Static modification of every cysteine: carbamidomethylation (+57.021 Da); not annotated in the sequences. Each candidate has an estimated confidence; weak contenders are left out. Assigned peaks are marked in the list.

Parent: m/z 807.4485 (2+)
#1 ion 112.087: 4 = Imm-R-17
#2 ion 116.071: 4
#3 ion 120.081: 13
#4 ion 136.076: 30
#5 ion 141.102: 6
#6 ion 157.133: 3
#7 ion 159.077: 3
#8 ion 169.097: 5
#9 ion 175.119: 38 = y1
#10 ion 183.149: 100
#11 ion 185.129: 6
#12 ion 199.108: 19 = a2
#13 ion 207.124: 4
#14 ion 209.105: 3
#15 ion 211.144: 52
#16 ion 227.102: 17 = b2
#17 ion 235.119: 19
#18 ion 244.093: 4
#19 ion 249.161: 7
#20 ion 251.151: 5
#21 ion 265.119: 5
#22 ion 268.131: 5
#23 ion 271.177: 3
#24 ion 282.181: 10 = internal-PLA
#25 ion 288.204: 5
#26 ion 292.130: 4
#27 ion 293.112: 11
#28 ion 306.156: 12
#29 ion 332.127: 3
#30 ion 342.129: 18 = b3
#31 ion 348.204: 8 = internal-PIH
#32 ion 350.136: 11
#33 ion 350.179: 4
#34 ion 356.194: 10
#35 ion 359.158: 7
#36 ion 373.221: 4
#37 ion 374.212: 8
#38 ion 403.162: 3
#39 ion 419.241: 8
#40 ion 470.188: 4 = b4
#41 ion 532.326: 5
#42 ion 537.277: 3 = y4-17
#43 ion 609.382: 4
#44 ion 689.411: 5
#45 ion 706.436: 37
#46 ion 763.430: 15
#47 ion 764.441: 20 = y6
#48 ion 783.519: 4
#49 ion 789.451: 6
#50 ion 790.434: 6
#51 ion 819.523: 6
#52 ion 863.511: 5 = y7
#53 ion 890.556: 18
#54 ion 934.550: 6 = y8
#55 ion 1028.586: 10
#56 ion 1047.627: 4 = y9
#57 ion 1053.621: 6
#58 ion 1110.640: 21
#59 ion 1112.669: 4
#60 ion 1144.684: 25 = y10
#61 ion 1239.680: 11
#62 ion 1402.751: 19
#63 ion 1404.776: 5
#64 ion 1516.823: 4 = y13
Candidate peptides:
1. PEDQPLAVPIHIER - probable
Mods: none | Elemental formula: C72H116N20O22 | Backbone bonds with an ion: 9 of 13 | Protein: IQ motif and ubiquitin-like domain-containing protein (CHLRE_12g502000v5, A0A2K3D359) | Residues: 265-278 | Protein's organism: Chlamydomonas reinhardtii | Neutral mass: 1612.882 Da | Order not fixed by the main ion series: P9-E13

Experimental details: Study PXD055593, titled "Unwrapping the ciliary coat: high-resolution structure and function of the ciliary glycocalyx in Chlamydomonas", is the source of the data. The sample was taken from Chlamydomonas reinhardtii. Experimental condition: strain: M32; genotype: wild type; material: isolated cilia. The protease used was trypsin. The mass spectrometer used was Q Exactive HF, with HCD as the fragmentation method.